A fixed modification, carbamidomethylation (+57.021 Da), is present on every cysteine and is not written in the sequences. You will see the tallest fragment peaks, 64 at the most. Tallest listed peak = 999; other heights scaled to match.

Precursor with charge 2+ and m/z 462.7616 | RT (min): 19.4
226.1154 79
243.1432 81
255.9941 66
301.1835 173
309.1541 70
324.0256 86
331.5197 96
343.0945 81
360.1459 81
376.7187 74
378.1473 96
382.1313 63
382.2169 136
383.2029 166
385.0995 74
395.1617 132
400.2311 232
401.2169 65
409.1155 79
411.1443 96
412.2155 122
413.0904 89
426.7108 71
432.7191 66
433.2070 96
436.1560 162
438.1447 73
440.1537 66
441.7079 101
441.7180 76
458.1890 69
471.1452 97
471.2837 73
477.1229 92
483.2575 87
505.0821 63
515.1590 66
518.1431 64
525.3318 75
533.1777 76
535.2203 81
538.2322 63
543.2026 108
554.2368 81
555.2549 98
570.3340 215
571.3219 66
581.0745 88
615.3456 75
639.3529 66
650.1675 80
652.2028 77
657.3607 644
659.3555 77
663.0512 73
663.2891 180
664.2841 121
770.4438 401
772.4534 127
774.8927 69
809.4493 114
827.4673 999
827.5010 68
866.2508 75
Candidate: PGLSGLPQR
Estimated probability: 99%
Alternatives: none close
Monoisotopic mass: 923.5189 Da
Share of listed intensity explained: 41%
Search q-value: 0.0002
Termini: one end was not made by the enzyme
Residues the ladder does not order: P7-R9
Fragment matches: {"y3": 400.23, "y5": 570.33, "y6": 657.36, "y7": 770.44, "y8": 827.47, "b5": 412.22, "y3-H2O": 382.22, "y3-NH3": 383.20, "y6-H2O": 639.35, "y7-H2O^2": 376.72, "y8-H2O": 809.45}

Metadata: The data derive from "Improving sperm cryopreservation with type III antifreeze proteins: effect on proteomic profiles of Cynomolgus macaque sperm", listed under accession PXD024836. The sample: organism: Macaca fascicularis; material: sperm. The protein sample was treated with trypsin for digestion. Instrument = timsTOF Pro.